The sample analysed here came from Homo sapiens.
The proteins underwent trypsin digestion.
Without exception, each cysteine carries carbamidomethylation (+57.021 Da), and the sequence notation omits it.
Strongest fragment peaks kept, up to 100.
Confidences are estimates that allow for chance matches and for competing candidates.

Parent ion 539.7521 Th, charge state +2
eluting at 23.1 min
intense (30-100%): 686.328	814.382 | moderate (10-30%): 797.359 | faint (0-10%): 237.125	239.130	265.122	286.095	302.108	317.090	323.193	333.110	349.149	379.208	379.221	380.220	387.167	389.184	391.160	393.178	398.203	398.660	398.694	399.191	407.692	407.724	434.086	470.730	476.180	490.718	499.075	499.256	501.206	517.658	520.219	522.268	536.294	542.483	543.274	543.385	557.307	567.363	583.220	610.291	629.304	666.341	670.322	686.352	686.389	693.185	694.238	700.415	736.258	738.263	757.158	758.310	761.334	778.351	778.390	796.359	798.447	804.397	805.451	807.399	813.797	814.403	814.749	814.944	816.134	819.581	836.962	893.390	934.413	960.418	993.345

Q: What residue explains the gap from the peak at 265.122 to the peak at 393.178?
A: A residue mass of 128.059, that of glutamine (Q), matches the observed gap of 128.056.

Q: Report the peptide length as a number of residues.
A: Peptide length = 9 residues.

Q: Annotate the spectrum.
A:
237.125,a2
265.122,b2
349.149,internal-YQG
379.208,y3
393.178,b3
398.694,y7-H2O++
407.692,y7++
629.304,y5
686.328,y6
796.359,y7-H2O
797.359,y7-NH3
814.382,y7
960.418,y8-NH3

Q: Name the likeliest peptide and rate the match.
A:
- TYQGSYGFR 0.99

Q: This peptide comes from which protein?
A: Cellular tumor antigen p53 (TP53, P04637), residues 102 to 110.

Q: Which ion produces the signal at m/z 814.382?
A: The ion observed at m/z 814.382 is y7. It represents the last 7 residues (QGSYGFR), charge 1+.

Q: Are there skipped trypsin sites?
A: None.